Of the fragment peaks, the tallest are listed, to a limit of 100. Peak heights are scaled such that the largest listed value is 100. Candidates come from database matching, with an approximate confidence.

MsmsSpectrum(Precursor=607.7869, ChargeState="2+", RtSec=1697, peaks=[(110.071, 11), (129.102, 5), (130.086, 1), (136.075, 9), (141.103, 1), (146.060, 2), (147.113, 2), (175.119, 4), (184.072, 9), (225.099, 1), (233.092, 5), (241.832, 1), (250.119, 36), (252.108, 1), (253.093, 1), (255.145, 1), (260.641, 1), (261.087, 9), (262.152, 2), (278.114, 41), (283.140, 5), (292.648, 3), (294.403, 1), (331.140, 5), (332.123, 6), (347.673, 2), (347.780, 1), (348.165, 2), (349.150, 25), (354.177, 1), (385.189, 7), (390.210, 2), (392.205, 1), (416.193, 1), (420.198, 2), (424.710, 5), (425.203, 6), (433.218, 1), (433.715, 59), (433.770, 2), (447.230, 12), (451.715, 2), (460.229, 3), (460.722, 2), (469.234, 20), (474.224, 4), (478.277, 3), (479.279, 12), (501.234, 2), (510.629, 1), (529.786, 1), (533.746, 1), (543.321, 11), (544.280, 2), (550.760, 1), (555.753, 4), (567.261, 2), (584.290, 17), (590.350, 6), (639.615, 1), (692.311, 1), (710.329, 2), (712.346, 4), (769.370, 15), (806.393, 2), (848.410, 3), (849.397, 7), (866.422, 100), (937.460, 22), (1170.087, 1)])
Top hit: NYAPGQHGQSR [confident]
Mods: none
Precursor mass error: +0.3 ppm
Bonds covered: 10 of 10
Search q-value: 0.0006
Peak assignments: 866.422 is y8+; 433.715 is y8++; 278.114 is b2+; 250.119 is a2+; 349.150 is b3+; 937.460 is y9+; 469.234 is y9++; 584.290 is y5+; 769.370 is y7+; 447.230 is y4+; 110.071 is imm. H; 136.075 is imm. Y; 261.087 is b2-NH3+; 385.189 is y7++; 849.397 is y8-NH3+; 332.123 is b3-NH3+; 425.203 is y8-NH3++; 283.140 is int. PGQ; 331.140 is b3-H2O+; 424.710 is y8-H2O++; 175.119 is y1+; 712.346 is y6+; 460.229 is y9-H2O++; 292.648 is y5++; 848.410 is y8-H2O+; 460.722 is y9-NH3++; 348.165 is y6-NH3++; 347.673 is y6-H2O++; 262.152 is y2+; 390.210 is y3+; 567.261 is y5-NH3+; 420.198 is int. PGQH; 550.760 is y10++; 354.177 is int. APGQ

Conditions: Proteins were cut into peptides with trypsin. The mass spectrometer used was Orbitrap Exploris 480, with HCD as the fragmentation method.